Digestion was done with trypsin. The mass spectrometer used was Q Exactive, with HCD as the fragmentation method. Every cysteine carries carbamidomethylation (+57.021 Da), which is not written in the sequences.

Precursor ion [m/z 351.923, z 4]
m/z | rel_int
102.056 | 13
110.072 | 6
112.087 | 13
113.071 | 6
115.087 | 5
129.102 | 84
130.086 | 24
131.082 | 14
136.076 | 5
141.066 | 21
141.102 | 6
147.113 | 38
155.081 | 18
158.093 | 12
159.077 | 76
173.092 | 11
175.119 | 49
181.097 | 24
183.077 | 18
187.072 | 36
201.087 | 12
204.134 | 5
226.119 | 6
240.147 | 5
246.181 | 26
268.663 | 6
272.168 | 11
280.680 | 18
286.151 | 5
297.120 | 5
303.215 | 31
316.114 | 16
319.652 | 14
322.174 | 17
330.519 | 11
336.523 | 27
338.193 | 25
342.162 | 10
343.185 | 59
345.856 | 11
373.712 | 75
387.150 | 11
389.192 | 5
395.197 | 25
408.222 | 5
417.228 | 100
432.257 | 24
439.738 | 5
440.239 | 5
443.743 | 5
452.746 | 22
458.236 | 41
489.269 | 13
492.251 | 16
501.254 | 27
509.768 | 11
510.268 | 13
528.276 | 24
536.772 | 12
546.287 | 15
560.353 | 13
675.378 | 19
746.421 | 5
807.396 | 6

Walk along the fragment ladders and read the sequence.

The 4+ precursor ion, m/z 351.923, has neutral mass 1403.663 Da.

With water plus a proton (19.018) as the starting point, the y ladder from the C-terminus reads:
y1 175.119: +156.101 = R
y2 303.215: +128.096 = K
y3 432.257: +129.042 = E
y4 560.353: +128.096 = K
y5 675.378: +115.025 = D
y6 746.421: +71.043 = A
Remaining mass between the last y ion and MH+: 658.25 = an unassigned stretch

b-ion ladder, read starting at the N-terminus, from a single proton (1.007):
b? 187.072: +186.065 = a gap that fits W, or A + D, or E + G (order open)
b? 316.114: +129.042 = E
b? 387.150: +71.036 = A

Joining the ladders at b 387.150 and y 746.421: 272.11 = an unassigned stretch

Result: [186.065 Da]EA[272.11 Da]ADKEKR, incomplete where a mass is shown.

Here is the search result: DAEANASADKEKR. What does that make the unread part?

186.065 = DA (calculated 186.064)
272.11 = NAS (calculated 272.112)
Whole peptide: calculated 1403.664 Da, measured 1403.663.

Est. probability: 0.99
Assignments: E immonium at 102.056; R-NH3 immonium at 112.087; y1-NH3 at 158.093; a2 at 159.077; internal AE-CO at 173.092; y1 at 175.119; internal AE-H2O at 183.077; b2 at 187.072; internal AE at 201.087; y4-NH3(2+) at 272.168; y4(2+) at 280.680; y2 at 303.215; b3 at 316.114; y5(2+) at 338.193; y6(2+) at 373.712; b4 at 387.150; y7-H2O(2+) at 408.222; y7(2+) at 417.228; y3 at 432.257; y8-H2O(2+) at 443.743; y8(2+) at 452.746; y9-NH3(2+) at 501.254; y9(2+) at 509.768; y9(2+) M+1 at 510.268; y10-NH3(2+) at 536.772; y4 at 560.353; y5 at 675.378; y6 at 746.421